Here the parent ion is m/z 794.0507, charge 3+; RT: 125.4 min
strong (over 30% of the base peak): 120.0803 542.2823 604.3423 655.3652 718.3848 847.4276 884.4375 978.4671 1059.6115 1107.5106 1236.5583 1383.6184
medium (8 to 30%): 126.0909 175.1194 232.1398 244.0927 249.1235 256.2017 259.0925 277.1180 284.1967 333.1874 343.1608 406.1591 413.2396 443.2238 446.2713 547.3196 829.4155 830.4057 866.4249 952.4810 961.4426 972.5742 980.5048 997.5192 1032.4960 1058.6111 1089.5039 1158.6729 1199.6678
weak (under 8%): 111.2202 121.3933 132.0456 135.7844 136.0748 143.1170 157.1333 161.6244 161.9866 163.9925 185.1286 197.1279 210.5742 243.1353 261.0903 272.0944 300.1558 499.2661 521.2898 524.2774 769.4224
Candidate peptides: {"K(ac)LEEINDIFEEMENGTITGR": 0.85, "(ac)-KLEEINDIFEEMENGTITGR": 0.05}
Too few site-determining ions to place the modification firmly.
Molecular formula: C101H162N26O38S
Calculated mass: 2379.1264 Da
Error: +1.6 ppm
Intensity explained: 82%
Backbone bonds with an ion: 17 of 19
Measured neutral mass: 2379.130 Da
Annotation (best match): 884.44 -> b7, 847.43 -> y8, 978.47 -> y9, 718.38 -> y7, 1107.51 -> y10, 604.34 -> y6, 1383.62 -> y12, 1236.56 -> y11, 120.08 -> imm F, 655.37 -> b5, 542.28 -> b4, 997.52 -> b8, 333.19 -> y3, 413.24 -> b3, 277.12 -> internal FE, 1089.50 -> y10-H2O, 256.20 -> a2, 284.20 -> b2, 232.14 -> y2, 259.09 -> internal EE, 446.27 -> y4, 249.12 -> internal FE-CO, 829.42 -> y8-H2O, 126.09 -> imm K(ac)-NH3, 830.41 -> y8-NH3, 961.44 -> y9-NH3, 244.09 -> internal EN, 343.16 -> internal IND, 866.42 -> b7-H2O, 547.32 -> y5, 406.16 -> internal FEE, 175.12 -> y1, 524.28 -> b4-H2O, 499.27 -> b8++, 261.09 -> internal EM, 243.14 -> internal LE, 143.12 -> a1

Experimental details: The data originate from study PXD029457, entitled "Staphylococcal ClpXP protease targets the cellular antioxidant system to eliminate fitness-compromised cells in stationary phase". Origin (species): Staphylococcus aureus. The study asks how Staphylococcus aureus maintains population fitness in stationary phase after growth with excess glucose, proposing that acetate-induced protein damage triggers ClpXP-dependent cell death by degrading antioxidant capacity. Proteomes of a clpP mutant and wild type were compared in stationary phase, with three biological replicates per group. For digestion, trypsin was used. The experiment used Orbitrap Fusion Lumos as its mass spectrometer.